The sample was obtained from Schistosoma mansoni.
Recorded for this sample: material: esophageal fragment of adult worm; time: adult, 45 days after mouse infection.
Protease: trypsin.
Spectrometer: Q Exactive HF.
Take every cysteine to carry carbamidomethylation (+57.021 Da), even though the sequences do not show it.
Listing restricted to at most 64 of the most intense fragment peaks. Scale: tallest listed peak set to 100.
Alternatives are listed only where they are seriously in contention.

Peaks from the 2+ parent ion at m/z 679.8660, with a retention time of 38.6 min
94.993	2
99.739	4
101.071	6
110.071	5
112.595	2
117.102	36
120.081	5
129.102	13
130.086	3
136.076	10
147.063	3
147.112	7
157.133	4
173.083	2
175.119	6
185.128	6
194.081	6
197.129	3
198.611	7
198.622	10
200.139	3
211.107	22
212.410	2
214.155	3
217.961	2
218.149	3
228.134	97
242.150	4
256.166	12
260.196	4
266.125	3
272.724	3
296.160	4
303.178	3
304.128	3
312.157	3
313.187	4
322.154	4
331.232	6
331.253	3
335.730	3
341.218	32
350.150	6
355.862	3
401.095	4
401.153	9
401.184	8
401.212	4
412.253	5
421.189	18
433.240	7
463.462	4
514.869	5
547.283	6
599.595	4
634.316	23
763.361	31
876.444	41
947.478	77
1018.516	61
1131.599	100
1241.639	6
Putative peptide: VQLAALESNSQAK [very high, 99%]
Mods: none; Elemental formula: C57H99N17O21; Mass error: -2.0 ppm; Share of listed intensity explained: 73%; Bonds covered: 10 of 12
Fragment ions:
- 101.071: imm Q
- 129.102: y(1)-H2O
- 130.086: y(1)-NH3
- 147.112: y(1)
- 157.133: int LA-CO
- 185.128: int LA
- 200.139: a(2)
- 211.107: b(2)-NH3
- 214.155: int QL-CO
- 218.149: y(2)
- 228.134: b(2)
- 242.150: int QL
- 256.166: int LAA
- 313.187: int QLA
- 341.218: b(3)
- 412.253: b(4)
- 433.240: y(4)
- 547.283: y(5)
- 634.316: y(6)
- 763.361: y(7)
- 876.444: y(8)
- 947.478: y(9)
- 1018.516: y(10)
- 1131.599: y(11)
- 1241.639: y(12)-H2O